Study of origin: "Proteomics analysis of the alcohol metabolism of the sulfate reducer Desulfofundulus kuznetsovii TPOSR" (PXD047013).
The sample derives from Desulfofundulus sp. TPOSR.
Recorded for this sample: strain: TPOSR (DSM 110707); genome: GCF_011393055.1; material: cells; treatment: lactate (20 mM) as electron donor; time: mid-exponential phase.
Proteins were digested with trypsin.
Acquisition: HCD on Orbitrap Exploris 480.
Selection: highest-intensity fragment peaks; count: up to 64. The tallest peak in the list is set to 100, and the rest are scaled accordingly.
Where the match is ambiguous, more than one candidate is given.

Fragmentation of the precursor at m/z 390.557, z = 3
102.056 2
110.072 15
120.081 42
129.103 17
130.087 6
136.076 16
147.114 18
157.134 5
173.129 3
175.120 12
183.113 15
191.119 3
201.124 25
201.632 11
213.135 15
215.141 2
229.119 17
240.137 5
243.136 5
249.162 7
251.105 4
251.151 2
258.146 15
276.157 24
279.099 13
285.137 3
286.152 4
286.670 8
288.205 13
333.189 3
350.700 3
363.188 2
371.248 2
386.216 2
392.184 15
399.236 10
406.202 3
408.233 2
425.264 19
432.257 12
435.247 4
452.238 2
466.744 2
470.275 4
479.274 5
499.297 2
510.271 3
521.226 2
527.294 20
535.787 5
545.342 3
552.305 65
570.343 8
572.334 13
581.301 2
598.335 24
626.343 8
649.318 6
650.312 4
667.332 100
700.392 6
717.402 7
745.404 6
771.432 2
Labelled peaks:
* 175.120 = y_1 +R
* 288.205 = y_2 +L
* 425.264 = y_3 +H
* 213.135 = y_3++
* 572.334 = y_4 +F
* 286.670 = y_4++
* 700.392 = y_6 +GA
* 350.700 = y_6++
* 771.432 = y_7 +A
* 386.216 = y_7++
* 286.152 = b_2 +RE
* 399.236 = b_3 +L
* 470.275 = b_4 +A
* 527.294 = b_5 +G
* 598.335 = b_6 +A
* 745.404 = b_7 +F
* 408.233 = y_3-NH3
* 626.343 = y_5-NH3
* 191.119 = b_3-H2O++
* 510.271 = b_5-NH3
* 581.301 = b_6-NH3
* 371.248 = a_3
* 102.056 = E immonium
* 110.072 = H immonium
* 120.081 = F immonium
Suggested sequence: RELAGAFHLR (99%)
Calculated mass: 1168.6465 Da | Matched intensity: 34% | Bond coverage: 8 of 9 | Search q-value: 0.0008 | Cleavage: one end was not made by the enzyme | Order taken from the database: R1-E2